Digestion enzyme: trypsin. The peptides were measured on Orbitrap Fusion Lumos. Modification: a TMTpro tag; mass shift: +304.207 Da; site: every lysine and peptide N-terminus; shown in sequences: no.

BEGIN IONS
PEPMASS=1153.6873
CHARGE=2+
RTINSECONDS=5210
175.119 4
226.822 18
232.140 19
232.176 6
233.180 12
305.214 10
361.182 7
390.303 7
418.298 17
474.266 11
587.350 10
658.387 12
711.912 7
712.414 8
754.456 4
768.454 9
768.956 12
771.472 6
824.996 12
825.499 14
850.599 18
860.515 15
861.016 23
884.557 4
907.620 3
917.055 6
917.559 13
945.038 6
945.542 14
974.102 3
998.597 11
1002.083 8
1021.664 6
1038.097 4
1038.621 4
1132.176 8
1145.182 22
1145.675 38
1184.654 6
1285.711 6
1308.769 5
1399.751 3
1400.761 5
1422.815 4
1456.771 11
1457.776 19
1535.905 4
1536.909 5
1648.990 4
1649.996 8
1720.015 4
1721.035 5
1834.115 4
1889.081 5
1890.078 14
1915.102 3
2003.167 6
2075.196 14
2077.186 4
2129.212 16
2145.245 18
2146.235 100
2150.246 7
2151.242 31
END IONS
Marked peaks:
y1: 175.119
y2: 232.140
cleaved tag: 305.214
y3: 361.182
a1: 390.303
b1: 418.298
y4: 474.266
y5: 587.350
y6: 658.387
b8^2+: 711.912
b8^2+ M+1: 712.414
b9^2+: 768.454
b9^2+ M+1: 768.956
y7: 771.472
b10^2+: 824.996
b10^2+ M+1: 825.499
b2: 850.599
b11^2+: 860.515
b11^2+ M+1: 861.016
y8: 884.557
b3: 907.620
b12^2+: 917.055
b12^2+ M+1: 917.559
y15^2+: 945.038
y9: 998.597
b4: 1021.664
parent-NH3^2+: 1145.182
parent-NH3^2+ M+1: 1145.675
y11: 1184.654
y12: 1285.711
b7: 1308.769
y13: 1399.751
y13 M+1: 1400.761
b8: 1422.815
y14: 1456.771
y14 M+1: 1457.776
b9: 1535.905
b9 M+1: 1536.909
b10: 1648.990
b10 M+1: 1649.996
b11: 1720.015
y15: 1889.081
Call: LKGNTGENLLALLEGR
Match confidence: 99%
Modifications: only the fixed ones; Chemical formula: C89[13C]14H178N24[15N]4O30; Error: -0.6 ppm; Matched intensity: 58%; Order not shown by the fragments: G6-E7